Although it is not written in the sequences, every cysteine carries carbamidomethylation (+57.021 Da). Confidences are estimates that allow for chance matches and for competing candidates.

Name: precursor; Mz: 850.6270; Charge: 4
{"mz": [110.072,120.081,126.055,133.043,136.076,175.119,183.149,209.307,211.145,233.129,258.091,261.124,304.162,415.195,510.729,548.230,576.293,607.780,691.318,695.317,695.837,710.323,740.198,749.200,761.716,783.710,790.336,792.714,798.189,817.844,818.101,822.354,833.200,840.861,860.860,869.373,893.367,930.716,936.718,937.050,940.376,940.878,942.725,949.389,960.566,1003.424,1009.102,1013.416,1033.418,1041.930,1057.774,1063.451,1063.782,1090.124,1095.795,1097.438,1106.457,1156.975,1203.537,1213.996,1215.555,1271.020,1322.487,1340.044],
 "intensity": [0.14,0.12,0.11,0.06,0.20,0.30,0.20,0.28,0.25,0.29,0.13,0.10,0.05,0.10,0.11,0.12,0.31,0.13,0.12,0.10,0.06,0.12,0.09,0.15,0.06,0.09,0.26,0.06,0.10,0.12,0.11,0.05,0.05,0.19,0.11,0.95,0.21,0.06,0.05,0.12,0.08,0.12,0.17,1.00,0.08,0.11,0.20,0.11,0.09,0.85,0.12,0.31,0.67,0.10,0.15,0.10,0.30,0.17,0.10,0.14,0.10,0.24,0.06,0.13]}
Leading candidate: LPYSLFHNNTEGQCGTCTNNQRDDCLQR as its M+1 isotope
Assignment confidence: 90%
Chemical formula: C137H212N46O50S3 | Monoisotopic mass: 3397.4623 Da | Backbone bonds with an ion: 18 of 27 | Protein: Mucin-5B (MUC5B, Q9HC84) | Protein positions: 5208-5235 | Taxon: Homo sapiens
Marked peaks: 110.07 -> imm(H) | 120.08 -> imm(F) | 133.04 -> imm(C(cam)) | 136.08 -> imm(Y) | 175.12 -> y1 | 183.15 -> a2 | 211.15 -> b2 | 233.13 -> int(PY-CO) | 261.12 -> int(PY) | 576.29 -> y4 | 691.32 -> y5 | 710.32 -> y11^2 | 790.34 -> y12^2 | 840.86 -> y13^2 | 860.86 -> y14-NH3^2 | 869.37 -> y14^2 | 893.37 -> y22^3 | 940.38 -> y15-H2O^2 | 940.88 -> y15-NH3^2 | 949.39 -> y15^2 | 1009.10 -> y25^3 | 1013.42 -> y16^2 | 1033.42 -> y17-NH3^2 | 1041.93 -> y17^2 | 1063.45 -> y26^3 | 1063.78 -> y26^3 13C | 1095.80 -> y27^3 | 1097.44 -> y18-H2O^2 | 1106.46 -> y18^2 | 1156.98 -> y19^2 | 1214.00 -> y20^2 | 1271.02 -> y21^2

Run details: Material from Homo sapiens was analysed. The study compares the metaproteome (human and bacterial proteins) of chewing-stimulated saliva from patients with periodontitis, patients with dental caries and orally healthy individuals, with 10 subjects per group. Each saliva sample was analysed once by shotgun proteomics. Sample details: material: stimulated saliva; extract: LysC and trypsin digest; method: nano-LC C18 reversed phase, Q Exactive HF, top12 DDA HCD. The proteins had been digested by trypsin. Peptides were fragmented with HCD.